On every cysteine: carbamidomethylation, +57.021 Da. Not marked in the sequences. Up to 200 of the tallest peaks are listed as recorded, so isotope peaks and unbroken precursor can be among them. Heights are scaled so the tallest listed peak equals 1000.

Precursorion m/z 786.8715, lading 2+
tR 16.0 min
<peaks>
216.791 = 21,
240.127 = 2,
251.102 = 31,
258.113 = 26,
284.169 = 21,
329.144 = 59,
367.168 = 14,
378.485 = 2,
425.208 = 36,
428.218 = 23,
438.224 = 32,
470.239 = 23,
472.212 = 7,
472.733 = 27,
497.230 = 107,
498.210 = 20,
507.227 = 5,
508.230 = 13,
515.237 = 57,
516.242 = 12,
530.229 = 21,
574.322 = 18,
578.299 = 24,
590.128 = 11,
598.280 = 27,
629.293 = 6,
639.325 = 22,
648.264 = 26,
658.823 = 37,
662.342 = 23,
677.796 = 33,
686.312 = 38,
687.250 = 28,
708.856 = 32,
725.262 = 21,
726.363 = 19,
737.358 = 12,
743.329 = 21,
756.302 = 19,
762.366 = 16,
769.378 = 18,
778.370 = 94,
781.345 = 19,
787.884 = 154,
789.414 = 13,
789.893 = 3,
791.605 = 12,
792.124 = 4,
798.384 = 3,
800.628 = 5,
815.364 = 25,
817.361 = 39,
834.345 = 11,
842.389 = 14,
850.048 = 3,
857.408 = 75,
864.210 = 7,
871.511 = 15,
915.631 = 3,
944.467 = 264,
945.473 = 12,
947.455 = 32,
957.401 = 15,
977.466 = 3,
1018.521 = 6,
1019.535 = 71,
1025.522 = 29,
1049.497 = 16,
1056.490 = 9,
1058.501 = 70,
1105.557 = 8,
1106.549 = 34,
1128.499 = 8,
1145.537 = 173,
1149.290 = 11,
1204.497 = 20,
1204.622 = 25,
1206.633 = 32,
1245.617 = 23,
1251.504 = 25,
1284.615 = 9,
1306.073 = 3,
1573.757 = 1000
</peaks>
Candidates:
#1 (ac)-SAGAVSNPPTAASGESK (90%)
Modifications: acetylation on the N-terminus | Molecular formula: C64H105N19O27 | Monoisotopic mass: 1571.7427 Da | Precursor error: -9.1 ppm | From protein: YAG7-like dimerisation domain-containing protein (PDIGIT_LOCUS4164, A0A9W4XGT7) | Residues: 2-18 | Organism: Periconia digitata | Order taken from the database: S1-G3, P8-K17
Ion assignments: 258.113 (b3), 329.144 (b4), 367.168 (y8-17^2), 428.218 (b5), 472.733 (y10^2), 497.230 (b6-18), 515.237 (b6), 516.242 (b6 isotope), 629.293 (b7), 778.370 (prec-17^2), 944.467 (y10), 945.473 (y10 isotope), 977.466 (b11-18), 1049.497 (b12-17), 1058.501 (y11), 1128.499 (y12-17), 1145.537 (y12)

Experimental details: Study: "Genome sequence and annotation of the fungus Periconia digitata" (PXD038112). Sample origin: Periconia digitata. The peptides result from digestion with trypsin. These spectra were measured on timsTOF Pro.